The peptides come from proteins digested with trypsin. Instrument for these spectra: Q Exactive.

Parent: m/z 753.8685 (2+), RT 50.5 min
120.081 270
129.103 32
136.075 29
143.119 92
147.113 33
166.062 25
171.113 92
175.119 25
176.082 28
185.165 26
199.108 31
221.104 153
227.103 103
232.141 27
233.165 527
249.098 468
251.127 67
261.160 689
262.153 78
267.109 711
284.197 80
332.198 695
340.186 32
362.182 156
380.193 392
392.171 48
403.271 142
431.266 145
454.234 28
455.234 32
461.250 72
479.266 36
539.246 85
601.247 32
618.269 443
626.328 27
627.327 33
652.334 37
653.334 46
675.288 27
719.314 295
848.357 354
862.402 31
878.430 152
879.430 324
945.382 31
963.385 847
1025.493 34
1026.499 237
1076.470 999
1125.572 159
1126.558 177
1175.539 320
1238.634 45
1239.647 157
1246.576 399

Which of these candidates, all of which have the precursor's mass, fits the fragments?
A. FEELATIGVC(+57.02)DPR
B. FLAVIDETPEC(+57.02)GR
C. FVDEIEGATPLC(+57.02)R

B. How many b and y ions match? 1 for A, 13 for B and 1 for C.

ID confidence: very high, 99%
Peak assignments: immonium F (120.081); internal AV-CO (143.119); internal AV (171.113); y1 (175.119); internal TP (199.108); internal PE (227.103); y2 (232.141); a2 (233.165); b2 (261.160); internal LAV (284.197); b3 (332.198); y3 (392.171); a4 (403.271); b4 (431.266); y5-NH3 (601.247); y5 (618.269); y6 (719.314); y7 (848.357); y8-H2O (945.382); y8 (963.385); y9 (1076.470); y10 (1175.539); y11 (1246.576)